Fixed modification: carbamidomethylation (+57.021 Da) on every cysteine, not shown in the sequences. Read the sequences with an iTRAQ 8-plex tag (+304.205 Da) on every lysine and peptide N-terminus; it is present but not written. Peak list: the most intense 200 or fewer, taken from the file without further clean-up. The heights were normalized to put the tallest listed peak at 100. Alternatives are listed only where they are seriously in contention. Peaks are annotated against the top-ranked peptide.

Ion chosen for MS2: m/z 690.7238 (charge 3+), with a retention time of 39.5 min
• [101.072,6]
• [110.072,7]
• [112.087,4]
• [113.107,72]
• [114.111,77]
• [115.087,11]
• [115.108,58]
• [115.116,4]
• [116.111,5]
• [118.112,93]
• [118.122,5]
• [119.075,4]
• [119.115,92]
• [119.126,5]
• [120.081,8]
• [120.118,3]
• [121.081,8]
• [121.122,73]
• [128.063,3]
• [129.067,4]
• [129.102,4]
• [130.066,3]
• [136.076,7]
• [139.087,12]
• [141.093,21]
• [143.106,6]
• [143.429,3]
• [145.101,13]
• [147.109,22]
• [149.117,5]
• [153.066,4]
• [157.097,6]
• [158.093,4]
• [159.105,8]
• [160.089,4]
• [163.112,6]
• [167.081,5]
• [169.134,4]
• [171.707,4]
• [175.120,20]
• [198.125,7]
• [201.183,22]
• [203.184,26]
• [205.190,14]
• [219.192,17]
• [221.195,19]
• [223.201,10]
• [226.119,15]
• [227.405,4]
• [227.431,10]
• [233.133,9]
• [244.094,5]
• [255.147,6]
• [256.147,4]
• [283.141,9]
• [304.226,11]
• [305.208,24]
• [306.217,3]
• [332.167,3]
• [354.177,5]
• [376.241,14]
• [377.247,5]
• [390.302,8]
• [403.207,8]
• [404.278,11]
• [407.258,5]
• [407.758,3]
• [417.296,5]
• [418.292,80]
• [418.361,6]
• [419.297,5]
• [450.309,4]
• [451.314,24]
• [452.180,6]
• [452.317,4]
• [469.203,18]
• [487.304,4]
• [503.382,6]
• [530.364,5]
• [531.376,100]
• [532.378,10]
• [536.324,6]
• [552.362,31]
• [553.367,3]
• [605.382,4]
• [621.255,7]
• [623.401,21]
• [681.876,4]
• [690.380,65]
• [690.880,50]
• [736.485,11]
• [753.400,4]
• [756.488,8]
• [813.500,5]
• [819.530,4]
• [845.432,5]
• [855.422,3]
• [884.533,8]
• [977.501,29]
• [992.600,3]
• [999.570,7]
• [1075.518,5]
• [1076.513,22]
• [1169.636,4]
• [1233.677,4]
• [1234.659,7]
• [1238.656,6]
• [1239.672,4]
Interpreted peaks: 451.314 (y1), 552.362 (y2), 623.401 (y3), 736.485 (y4), 418.292 (b1), 531.376 (b2), 756.488 (b4), 813.500 (b5), 884.533 (b6), 999.570 (b7), 605.382 (y3-H2O), 1169.636 (b9-H2O), 390.302 (a1), 503.382 (a2), 354.177 (PQGA internal), 469.203 (PQGAD internal), 101.072 (immonium Q), 113.107 (reporter ion), 114.111 (reporter ion), 115.108 (reporter ion), 115.116 (reporter ion), 116.111 (reporter ion), 118.112 (reporter ion), 118.122 (reporter ion), 119.115 (reporter ion), 120.118 (reporter ion), 121.122 (reporter ion), 419.297 (b1 M+1), 452.317 (y1 M+1), 532.378 (b2 M+1), 553.367 (y2 M+1)
Ranked matches:
1) IIPQGADSTM[Oxidation]LATK [99%]
Calculated mass: 2069.1652 Da; Mass error: -7.5 ppm; Matched intensity: 54%; Cleavages seen: 10 of 13; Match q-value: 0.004; Precursor neutral mass: 2069.150 Da; Order not fixed by the main ion series: P3-Q4, S8-M10

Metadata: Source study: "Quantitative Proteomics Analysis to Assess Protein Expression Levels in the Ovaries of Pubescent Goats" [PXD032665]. Taxon: Capra hircus. Conditions of this sample: strain: Anhui white goat; material: ovary; itraq mix: prepubertal and pubertal ovaries. The proteins were cleaved with trypsin. The instrument used was Q Exactive HF.